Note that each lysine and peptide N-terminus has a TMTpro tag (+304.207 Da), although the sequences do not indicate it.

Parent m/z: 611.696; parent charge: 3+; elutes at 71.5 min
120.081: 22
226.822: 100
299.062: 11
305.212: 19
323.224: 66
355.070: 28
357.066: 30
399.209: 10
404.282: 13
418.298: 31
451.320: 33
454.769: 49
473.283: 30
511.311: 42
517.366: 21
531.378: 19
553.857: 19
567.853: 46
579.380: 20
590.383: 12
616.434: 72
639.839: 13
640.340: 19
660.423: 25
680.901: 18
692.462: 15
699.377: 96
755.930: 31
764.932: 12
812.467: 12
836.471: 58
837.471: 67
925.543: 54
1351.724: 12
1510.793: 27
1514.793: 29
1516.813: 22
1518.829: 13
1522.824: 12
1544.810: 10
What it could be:
1) HQEILSEQLK | 0.95
Chemical formula: C69[13C]14H139N17[15N]4O24 | Calculated mass: 1832.0653 Da | Matched intensity: 29% | Bonds covered: 5 of 9 | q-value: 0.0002
Peak assignments:
120.081: 22 <?>
226.822: 100 <?>
299.062: 11 <?>
305.212: 19 <cleaved tag>
323.224: 66 <?>
355.070: 28 <?>
357.066: 30 <?>
399.209: 10 <?>
404.282: 13 <?>
418.298: 31 <?>
451.320: 33 <y1>
454.769: 49 <y5^2>
473.283: 30 <?>
511.311: 42 <y6^2>
517.366: 21 <?>
531.378: 19 <?>
553.857: 19 <?>
567.853: 46 <y7^2>
579.380: 20 <?>
590.383: 12 <?>
616.434: 72 <?>
639.839: 13 <?>
640.340: 19 <?>
660.423: 25 <?>
680.901: 18 <?>
692.462: 15 <y3>
699.377: 96 <b3>
755.930: 31 <?>
764.932: 12 <?>
812.467: 12 <b4>
836.471: 58 <?>
837.471: 67 <?>
925.543: 54 <b5>
1351.724: 12 <?>
1510.793: 27 <?>
1514.793: 29 <?>
1516.813: 22 <?>
1518.829: 13 <?>
1522.824: 12 <?>
1544.810: 10 <?>

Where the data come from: The digestion used trypsin. Instrument for these spectra: Orbitrap Fusion Lumos.